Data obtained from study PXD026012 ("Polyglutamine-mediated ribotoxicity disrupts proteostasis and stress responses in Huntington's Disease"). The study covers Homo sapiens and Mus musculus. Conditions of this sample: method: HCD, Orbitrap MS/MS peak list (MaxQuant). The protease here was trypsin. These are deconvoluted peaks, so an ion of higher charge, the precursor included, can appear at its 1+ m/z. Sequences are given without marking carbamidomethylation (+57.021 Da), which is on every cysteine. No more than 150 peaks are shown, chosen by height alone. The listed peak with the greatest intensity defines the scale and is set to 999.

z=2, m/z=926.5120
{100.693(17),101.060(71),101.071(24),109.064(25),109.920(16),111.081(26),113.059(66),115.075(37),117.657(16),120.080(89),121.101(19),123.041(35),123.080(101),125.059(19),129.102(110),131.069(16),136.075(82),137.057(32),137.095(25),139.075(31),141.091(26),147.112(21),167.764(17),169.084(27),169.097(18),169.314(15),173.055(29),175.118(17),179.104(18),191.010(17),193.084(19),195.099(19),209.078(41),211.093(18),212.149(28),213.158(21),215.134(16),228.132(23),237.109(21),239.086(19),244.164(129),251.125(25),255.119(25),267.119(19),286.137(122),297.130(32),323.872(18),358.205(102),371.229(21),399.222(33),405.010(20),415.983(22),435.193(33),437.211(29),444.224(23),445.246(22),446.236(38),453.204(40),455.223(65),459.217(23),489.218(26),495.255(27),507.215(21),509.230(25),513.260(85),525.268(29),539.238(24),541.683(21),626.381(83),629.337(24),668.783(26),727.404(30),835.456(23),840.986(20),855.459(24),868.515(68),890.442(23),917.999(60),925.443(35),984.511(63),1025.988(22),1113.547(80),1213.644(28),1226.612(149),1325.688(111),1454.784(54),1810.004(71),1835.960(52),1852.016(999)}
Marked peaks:
147.11	y1 +K
244.16	y2 +P
358.21	y3 +N
855.46	y8
984.51	y9 +E
1113.55	y10 +E
1226.61	y11 +L
1325.69	y12 +V
727.40	y13++ +K
173.06	b1 +[+43.0058]-E
286.14	b2 +L
399.22	b3 +I
626.38	b5 +KV
868.52	b7 +LE
129.10	y1-H2O
371.23	a3
918.00	precursor-NH3++
1852.02	precursor
101.07	immonium Q
Candidates, best first:
1. [+43.0058]-ELIKVLEEANQAINPK - 90%
Mods: carbamylation on the N-terminus; Elemental formula: C81H138N22O27; Calculated monoisotopic mass: 1851.0102 Da; Share of listed intensity explained: 51%; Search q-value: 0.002